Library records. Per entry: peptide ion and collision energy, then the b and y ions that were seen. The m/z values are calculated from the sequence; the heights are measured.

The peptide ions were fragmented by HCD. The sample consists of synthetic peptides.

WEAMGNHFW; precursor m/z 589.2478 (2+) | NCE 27
	205.097=1.000 [y1]
	316.129=0.294 [b2]
	352.166=0.179 [y2]
	387.166=0.111 [b3]
	489.224=0.049 [y3]
	660.289=0.145 [y5]
	791.329=0.172 [y6]
	862.366=0.639 [y7]
	991.409=0.217 [y8]

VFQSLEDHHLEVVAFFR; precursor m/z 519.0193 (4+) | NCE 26
	175.119=0.052 [y1]
	235.132=0.061 [y3(2+)]
	247.144=0.147 [b2]
	270.650=0.059 [y4(2+)]
	320.184=0.047 [y5(2+)]
	322.187=0.189 [y2]
	369.719=0.005 [y6(2+)]
	375.203=0.040 [b3]
	445.882=0.070 [b11(3+)]
	462.235=0.025 [b4]
	469.256=0.484 [y3]
	478.905=0.048 [b12(3+)]
	537.947=0.008 [y13(3+)]
	540.293=1.000 [y4]
	547.257=0.043 [b9(2+)]
	559.311=0.043 [y9(2+)]
	566.958=0.065 [y14(3+)]
	575.319=0.006 [b5]
	603.799=0.070 [b10(2+)]
	609.644=0.148 [y15(3+)]
	627.841=0.107 [y10(2+)]
	639.361=0.254 [y5]
	658.667=0.344 [y16(3+)]
	668.320=0.868 [b11(2+)]
	685.354=0.055 [y11(2+)]
	704.361=0.143 [b6]
	717.854=0.800 [b12(2+)]
	738.430=0.090 [y6]
	749.875=0.091 [y12(2+)]
	767.388=0.124 [b13(2+)]
	802.907=0.051 [b14(2+)]
	806.418=0.059 [y13(2+)]
	849.934=0.258 [y14(2+)]
	867.472=0.056 [y7]
	980.556=0.031 [y8]
	1093.506=0.017 [b9]
	1117.615=0.016 [y9]

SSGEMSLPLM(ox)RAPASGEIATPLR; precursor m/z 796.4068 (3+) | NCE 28
	175.119=0.068 [y1]
	385.256=0.046 [y3]
	486.303=0.051 [y4]
	492.176=0.050 [b5]
	556.309=0.069 [y11(2+)]
	557.341=0.127 [y5]
	579.208=0.048 [b6]
	638.805=0.026 [b12(2+)]
	669.878=0.036 [y13(2+)]
	692.292=0.113 [b7]
	743.396=0.039 [y14(2+)]
	799.938=0.048 [y15(2+)]
	848.464=1.000 [y16(2+)]
	856.489=0.081 [y8]
	905.006=0.096 [y17(2+)]
	943.521=0.076 [y9]
	948.522=0.174 [y18(2+)]
	1111.611=0.122 [y11]

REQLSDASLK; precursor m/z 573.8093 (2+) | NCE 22
	147.113=0.389 [y1]
	260.197=0.132 [y2]
	347.229=0.071 [y3]
	414.210=0.036 [b3]
	418.266=1.000 [y4]
	444.215=0.094 [b8(2+)]
	527.294=0.035 [b4]
	533.293=0.038 [y5]
	620.325=0.042 [y6]
	729.353=0.969 [b6]
	800.390=0.092 [b7]
	887.422=0.251 [b8]
	990.510=0.052 [y9]
	1000.506=0.513 [b9]

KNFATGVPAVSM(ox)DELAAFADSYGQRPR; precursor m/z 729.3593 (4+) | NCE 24
	175.119=0.003 [y1]
	243.145=0.006 [b2]
	272.172=0.005 [y2]
	310.164=0.002 [b6(2+)]
	359.698=0.022 [b7(2+)]
	390.214=0.007 [b3]
	408.224=0.072 [b8(2+)]
	432.228=0.026 [y7(2+)]
	443.743=0.052 [b9(2+)]
	461.251=0.013 [b4]
	489.741=0.003 [y8(2+)]
	493.277=0.033 [b10(2+)]
	525.260=0.010 [y9(2+)]
	536.793=0.019 [b11(2+)]
	562.298=0.025 [b5]
	598.794=0.033 [y10(2+)]
	610.311=0.005 [b12(2+)]
	613.353=0.002 [y5]
	614.953=0.029 [y16(3+)]
	619.320=0.123 [b6]
	634.313=0.079 [y11(2+)]
	643.964=0.117 [y17(3+)]
	667.824=0.005 [b13(2+)]
	669.831=0.167 [y12(2+)]
	676.986=0.056 [y18(3+)]
	700.665=0.004 [y19(3+)]
	718.388=0.579 [b7]
	726.373=0.137 [y13(2+)]
	732.345=0.018 [b14(2+)]
	733.016=1.000 [y20(3+)]
	766.039=0.006 [y21(3+)]
	788.887=0.005 [b15(2+)]
	790.894=0.093 [y14(2+)]
	824.406=0.004 [b16(2+)]
	848.408=0.238 [y15(2+)]
	859.925=0.003 [b17(2+)]
	863.448=0.018 [y7]
	886.478=0.185 [b9]
	921.926=0.121 [y16(2+)]
	933.459=0.061 [b18(2+)]
	965.442=0.406 [y17(2+)]
	985.547=0.086 [b10]
	1014.976=0.125 [y18(2+)]
	1050.494=0.060 [y19(2+)]
	1072.579=0.011 [b11]
	1099.021=0.133 [y20(2+)]
	1338.655=0.002 [y12]

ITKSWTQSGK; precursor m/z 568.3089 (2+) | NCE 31
	147.113=0.161 [y1]
	215.139=0.270 [b2]
	291.166=0.132 [y3]
	419.225=0.031 [y4]
	430.266=0.053 [b4]
	461.243=0.566 [y8(2+)]
	511.767=0.470 [y9(2+)]
	520.273=0.180 [y5]
	706.352=0.234 [y6]
	793.384=1.000 [y7]
	921.479=0.497 [y8]
	932.484=0.045 [b8]
	1022.527=0.272 [y9]

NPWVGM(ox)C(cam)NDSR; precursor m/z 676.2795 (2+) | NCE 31
	175.119=0.065 [y1]
	212.103=0.070 [b2]
	262.151=0.322 [y2]
	377.178=0.016 [y3]
	398.182=0.464 [b3]
	428.158=0.020 [y7(2+)]
	477.692=0.038 [y8(2+)]
	491.221=0.019 [y4]
	497.251=0.087 [b4]
	570.732=0.075 [y9(2+)]
	619.258=0.314 [y10(2+)]
	651.252=0.157 [y5]
	798.287=0.096 [y6]
	855.308=1.000 [y7]
	954.377=0.625 [y8]
	1140.456=0.156 [y9]